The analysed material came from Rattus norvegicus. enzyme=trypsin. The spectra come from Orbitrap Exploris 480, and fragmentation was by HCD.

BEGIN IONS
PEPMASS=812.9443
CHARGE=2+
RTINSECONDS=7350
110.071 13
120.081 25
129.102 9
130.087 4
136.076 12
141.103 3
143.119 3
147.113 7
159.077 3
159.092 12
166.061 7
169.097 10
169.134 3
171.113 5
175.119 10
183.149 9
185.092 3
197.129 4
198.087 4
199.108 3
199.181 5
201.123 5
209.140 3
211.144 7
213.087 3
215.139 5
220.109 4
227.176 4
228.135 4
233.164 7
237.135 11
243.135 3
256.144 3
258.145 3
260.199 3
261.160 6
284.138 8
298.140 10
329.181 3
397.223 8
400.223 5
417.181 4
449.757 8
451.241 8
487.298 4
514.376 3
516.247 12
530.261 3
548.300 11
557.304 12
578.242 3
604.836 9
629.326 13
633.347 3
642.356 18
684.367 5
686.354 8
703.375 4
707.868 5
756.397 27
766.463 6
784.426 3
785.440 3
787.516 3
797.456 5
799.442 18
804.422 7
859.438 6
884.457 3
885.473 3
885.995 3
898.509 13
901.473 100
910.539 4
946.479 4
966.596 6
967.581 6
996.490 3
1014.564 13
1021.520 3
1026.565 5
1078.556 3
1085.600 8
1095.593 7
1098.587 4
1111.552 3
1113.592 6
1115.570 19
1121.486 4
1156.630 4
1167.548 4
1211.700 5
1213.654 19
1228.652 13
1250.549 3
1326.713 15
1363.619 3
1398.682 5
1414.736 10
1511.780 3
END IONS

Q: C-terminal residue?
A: Residue: arginine (R).

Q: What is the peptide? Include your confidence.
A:
1) IPWLC[Methylthio]SLHDILLR	99%

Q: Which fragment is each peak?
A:
175.119 → y1 +R
514.376 → y4 +ILL
766.463 → y6 +HD
1115.570 → y9 +C[Methylthio]SL
1228.652 → y10 +L
1414.736 → y11 +W
707.868 → y11++
1511.780 → y12 +P
756.397 → y12++
211.144 → b2 +IP
397.223 → b3 +W
996.490 → b8
183.149 → a2
804.422 → prec-NH3++
110.071 → H immonium
159.092 → W immonium